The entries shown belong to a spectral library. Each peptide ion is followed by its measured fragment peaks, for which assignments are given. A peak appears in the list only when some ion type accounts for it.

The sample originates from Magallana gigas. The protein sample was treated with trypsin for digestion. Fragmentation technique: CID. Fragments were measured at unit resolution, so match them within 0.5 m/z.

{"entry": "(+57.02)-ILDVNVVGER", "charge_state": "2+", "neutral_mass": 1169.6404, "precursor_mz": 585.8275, "msms": [[887.41,999,"y8"],[888.41,364,"y8 iso1"],[256.22,298,"a2"],[673.35,242,"y6"],[361.20,185,"y3"],[399.27,164,"b3"],[711.38,152,"b6"],[284.24,146,"b2"],[460.27,132,"y4"],[772.39,127,"y7"],[576.91,123,"precursor-H2O²⁺"],[498.21,90,"b4"],[1000.54,82,"y9"],[810.40,82,"b7"],[559.31,75,"y5"],[674.40,73,"y6 iso1"],[612.24,61,"b5"],[712.42,59,"b6 iso1"],[1001.46,48,"y9 iso1"],[694.32,39,"b6-NH3"],[773.34,38,"y7 iso1"],[811.46,34,"b7 iso1"],[400.26,34,"b3 iso1"]]}
ID confidence: highly likely

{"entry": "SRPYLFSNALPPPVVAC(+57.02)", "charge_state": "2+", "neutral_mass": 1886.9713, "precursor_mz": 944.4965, "msms": [[739.43,999,"y7"],[1149.60,979,"b10"],[1150.59,598,"b10 iso1"],[740.42,312,"y7 iso1"],[855.67,140,"b16²⁺"],[820.19,133,"b15²⁺"],[901.30,88,"y16²⁺"],[1246.64,48,"b11"],[642.34,47,"y6"],[1247.64,25,"b11 iso1"],[852.49,24,"y8"],[1539.85,24,"b14"],[764.22,22,"b6"],[1540.91,20,"b14 iso1"],[1036.50,17,"b9"]]}
ID confidence: almost certain

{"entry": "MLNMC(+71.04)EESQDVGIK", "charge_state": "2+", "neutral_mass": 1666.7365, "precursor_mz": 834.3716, "msms": [[1178.50,999,"y10"],[1004.42,692,"y9"],[825.48,539,"precursor-H2O²⁺"],[712.51,527,"y12²⁺"],[746.41,484,"y7"],[875.42,429,"y8"],[1179.52,378,"y10 iso1"],[317.27,352,"y3"],[1351.50,307,"b11"],[1309.57,297,"y11"],[793.21,254,"b6"],[1352.58,243,"b11 iso1"],[1005.44,239,"y9 iso1"],[768.74,235,"y13²⁺"],[359.24,223,"b3"],[922.37,214,"b7"],[664.25,190,"b5"]]}
ID confidence: highly likely

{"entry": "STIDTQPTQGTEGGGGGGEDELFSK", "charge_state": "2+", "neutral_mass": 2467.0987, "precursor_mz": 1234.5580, "msms": [[1822.79,999,"y19"],[1823.78,979,"y19 iso1"],[1496.64,427,"y16"],[912.14,403,"y19²⁺"],[1209.52,389,"y13"],[1497.75,240,"y16 iso1"],[1210.54,223,"y13 iso1"],[1026.67,193,"y21²⁺"],[1338.58,177,"y14"],[1095.50,169,"y11"],[1805.81,143,"y19-NH3"],[1152.48,140,"y12"],[1140.75,134,"y23²⁺"],[981.45,126,"y9"],[628.32,124,"b6-H2O"],[1038.43,119,"y10"],[902.86,112,"y19-H2O²⁺"],[1804.81,110,"y19-H2O"],[1607.74,99,"y17-NH3"],[976.22,94,"y20²⁺"],[1339.65,93,"y14 iso1"],[1096.56,92,"y11 iso1"],[623.35,89,"y5"],[646.30,66,"b6"],[1479.62,65,"y16-NH3"],[1039.45,61,"y10 iso1"],[1075.15,61,"y22-H2O²⁺"],[1084.41,60,"y22²⁺"]]}
ID confidence: almost certain